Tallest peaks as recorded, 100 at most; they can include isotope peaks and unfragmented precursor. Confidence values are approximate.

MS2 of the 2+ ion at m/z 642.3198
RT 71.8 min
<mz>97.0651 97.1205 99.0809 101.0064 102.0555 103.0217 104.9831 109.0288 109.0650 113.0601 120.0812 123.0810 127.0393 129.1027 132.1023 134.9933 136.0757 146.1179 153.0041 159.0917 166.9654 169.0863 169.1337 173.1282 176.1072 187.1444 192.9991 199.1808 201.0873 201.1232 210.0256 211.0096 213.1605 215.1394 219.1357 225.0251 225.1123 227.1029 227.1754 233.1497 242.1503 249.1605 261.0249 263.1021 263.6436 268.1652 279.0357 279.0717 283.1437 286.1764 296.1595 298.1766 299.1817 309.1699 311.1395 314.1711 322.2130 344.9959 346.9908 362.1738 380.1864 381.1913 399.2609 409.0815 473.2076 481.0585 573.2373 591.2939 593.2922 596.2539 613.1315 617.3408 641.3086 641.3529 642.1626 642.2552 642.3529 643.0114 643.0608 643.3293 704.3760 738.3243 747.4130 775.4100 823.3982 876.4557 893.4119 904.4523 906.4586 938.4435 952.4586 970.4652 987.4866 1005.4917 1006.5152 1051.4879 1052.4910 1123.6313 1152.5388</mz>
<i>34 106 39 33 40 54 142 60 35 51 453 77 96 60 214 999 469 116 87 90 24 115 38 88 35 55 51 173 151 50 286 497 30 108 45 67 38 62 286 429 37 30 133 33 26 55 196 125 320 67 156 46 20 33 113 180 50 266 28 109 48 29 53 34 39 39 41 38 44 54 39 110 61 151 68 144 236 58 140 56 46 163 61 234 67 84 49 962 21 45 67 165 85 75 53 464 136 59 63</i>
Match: [Acetyl]-ASLFRSAEM[Oxidation]TL, very strong
Mods: acetylation on the N-terminus and oxidation on M9
Chemical formula: C55H90N14O19S
Precursor mass error: +1.8 ppm
Matched intensity: 37%
Organism: Tenebrio molitor
Neutral mass: 1282.625 Da
Labelled peaks:
904.4523 → b8
1051.4879 → b9
120.0812 → imm F
233.1497 → y2
775.4100 → b7
132.1023 → y1
314.1711 → b3
970.4652 → y8
296.1595 → b3-H2O
201.0873 → b2
1052.4910 → b9 isotope
617.3408 → b5
362.1738 → y3-H2O
215.1394 → y2-H2O
987.4866 → b9-CH4SO
876.4557 → a8
823.3982 → y7
286.1764 → a3
952.4586 → y8-H2O
1152.5388 → b10
747.4130 → a7
380.1864 → y3
704.3760 → b6
102.0555 → imm E

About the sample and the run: The sample is from Tenebrio molitor. Enzyme field: none; sample not digested. Acquisition instrument: Q Exactive.